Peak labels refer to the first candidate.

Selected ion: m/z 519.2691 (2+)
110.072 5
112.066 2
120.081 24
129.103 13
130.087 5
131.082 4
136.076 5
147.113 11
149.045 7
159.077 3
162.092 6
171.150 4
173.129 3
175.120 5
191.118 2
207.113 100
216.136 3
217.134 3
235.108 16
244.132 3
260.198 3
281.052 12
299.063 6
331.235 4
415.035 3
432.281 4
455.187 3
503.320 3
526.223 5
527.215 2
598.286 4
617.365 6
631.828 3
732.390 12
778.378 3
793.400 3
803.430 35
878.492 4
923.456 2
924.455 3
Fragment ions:
| m/z | ion |
|---|---|
| 147.113 | y(1) +K |
| 260.198 | y(2) +L |
| 331.235 | y(3) +A |
| 432.281 | y(4) +T |
| 503.320 | y(5) +A |
| 617.365 | y(6) +N |
| 732.390 | y(7) +D |
| 803.430 | y(8) +A |
| 235.108 | b(2) +SF |
| 129.103 | y(1)-H2O |
| 130.087 | y(1)-NH3 |
| 207.113 | a(2) |
| 244.132 | internal ATA |
| 120.081 | Imm-F |
Call: SFADNATALK - confident
Formula: C45H72N12O16 | Theoretical neutral mass: 1036.5189 Da | Share of listed intensity explained: 70% | Cleavages seen: 8 of 9 | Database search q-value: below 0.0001 | Order taken from the database: S1-F2

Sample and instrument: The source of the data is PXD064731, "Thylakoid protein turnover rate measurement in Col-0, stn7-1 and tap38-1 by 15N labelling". Source species: Arabidopsis thaliana. Recorded for this sample: strain: Col-0; genotype: wild type; treatment: 15N metabolic labelling. Proteins were proteolysed with trypsin. Mass spectrometer: Orbitrap Exploris 240. Fragmentation method: HCD.